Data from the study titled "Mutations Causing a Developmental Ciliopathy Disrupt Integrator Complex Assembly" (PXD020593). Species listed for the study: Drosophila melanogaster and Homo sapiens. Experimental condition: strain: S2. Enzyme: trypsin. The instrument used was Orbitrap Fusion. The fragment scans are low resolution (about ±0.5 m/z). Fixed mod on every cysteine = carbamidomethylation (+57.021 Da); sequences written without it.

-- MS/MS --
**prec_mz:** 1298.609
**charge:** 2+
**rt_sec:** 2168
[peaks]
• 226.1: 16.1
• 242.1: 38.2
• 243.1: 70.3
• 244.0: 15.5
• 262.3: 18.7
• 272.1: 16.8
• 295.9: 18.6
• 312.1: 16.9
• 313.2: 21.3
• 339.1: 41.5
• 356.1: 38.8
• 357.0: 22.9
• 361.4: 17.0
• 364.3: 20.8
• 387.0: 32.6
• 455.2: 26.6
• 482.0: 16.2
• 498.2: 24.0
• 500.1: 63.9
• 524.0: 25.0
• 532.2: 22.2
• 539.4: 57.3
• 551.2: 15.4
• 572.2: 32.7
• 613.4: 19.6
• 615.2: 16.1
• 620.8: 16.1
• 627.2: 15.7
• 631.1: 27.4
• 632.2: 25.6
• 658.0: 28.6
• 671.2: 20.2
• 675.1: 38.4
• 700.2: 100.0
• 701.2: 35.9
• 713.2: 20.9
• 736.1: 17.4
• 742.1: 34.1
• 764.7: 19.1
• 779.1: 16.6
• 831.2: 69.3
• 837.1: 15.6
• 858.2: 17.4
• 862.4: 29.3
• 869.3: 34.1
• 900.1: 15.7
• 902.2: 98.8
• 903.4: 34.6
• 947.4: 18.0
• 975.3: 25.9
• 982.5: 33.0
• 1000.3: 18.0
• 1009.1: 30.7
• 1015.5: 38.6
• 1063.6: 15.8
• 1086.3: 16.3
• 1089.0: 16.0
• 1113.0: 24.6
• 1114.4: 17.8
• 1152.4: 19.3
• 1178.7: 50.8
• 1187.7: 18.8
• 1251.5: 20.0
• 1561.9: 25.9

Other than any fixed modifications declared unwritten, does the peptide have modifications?
No, nothing to report.

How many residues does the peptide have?
Residue count: 22.

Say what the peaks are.
- y6, 700.2
- y8, 902.2
- b2, 243.1
- y7, 831.2
- y10, 1178.7
- b3-NH3, 339.1
- b3, 356.1
- y9, 1015.5
- y6 isotope, 701.2
- y8 isotope, 903.4
- b6, 742.1
- y4, 572.2
- b5, 613.4
- y13++, 779.1
- b2-NH3, 226.1

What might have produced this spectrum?
1. NQIQEEINASYQYLAMGAYFSR (99%)

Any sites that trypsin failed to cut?
It has none.

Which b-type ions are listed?
b2, b3, b5 and b6.

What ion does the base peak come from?
Peak at m/z 700.2, assigned y6: the last 6 residues (GAYFSR), charge 1+.

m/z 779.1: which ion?
The peak at m/z 779.1 is assigned to y13++, which represents the last 13 residues (SYQYLAMGAYFSR), charge 2+.